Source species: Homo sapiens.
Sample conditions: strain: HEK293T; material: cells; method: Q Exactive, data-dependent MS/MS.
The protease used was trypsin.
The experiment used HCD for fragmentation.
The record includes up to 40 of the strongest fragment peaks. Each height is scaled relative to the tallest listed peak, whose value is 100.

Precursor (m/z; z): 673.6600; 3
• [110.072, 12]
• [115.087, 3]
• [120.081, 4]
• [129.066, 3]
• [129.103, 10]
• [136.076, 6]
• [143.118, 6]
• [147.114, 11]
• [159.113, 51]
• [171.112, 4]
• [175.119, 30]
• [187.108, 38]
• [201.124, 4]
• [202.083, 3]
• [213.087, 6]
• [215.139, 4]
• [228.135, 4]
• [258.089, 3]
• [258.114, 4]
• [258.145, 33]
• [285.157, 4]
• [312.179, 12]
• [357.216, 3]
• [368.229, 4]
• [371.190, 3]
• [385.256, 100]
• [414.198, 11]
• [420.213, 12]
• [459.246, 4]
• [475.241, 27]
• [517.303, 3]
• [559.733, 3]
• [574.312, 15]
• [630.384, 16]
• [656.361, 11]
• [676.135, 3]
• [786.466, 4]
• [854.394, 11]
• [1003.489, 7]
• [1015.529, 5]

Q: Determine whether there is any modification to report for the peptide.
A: Yes, specifically oxidation on M10.

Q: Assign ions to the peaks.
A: 159.113 = a2 | 187.108 = b2 | 258.145 = b3 | 175.119 = y1 | 475.241 = y3 | 574.312 = y4 | 312.179 = y2 | 110.072 = H immonium | 656.361 = y5-NH3 | 143.118 = int VA-CO | 136.076 = Y immonium | 1015.529 = y8 | 228.135 = int AVG | 786.466 = y6 | 171.112 = int VA | 129.066 = int GA | 357.216 = b4

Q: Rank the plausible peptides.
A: SVAVGAEENM(ox)NDIVVYHR
Confidence: secure, 99%
Alternative assignments: none

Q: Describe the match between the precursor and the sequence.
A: Calculation gives m/z 673.6582, hence an error of +2.7 ppm.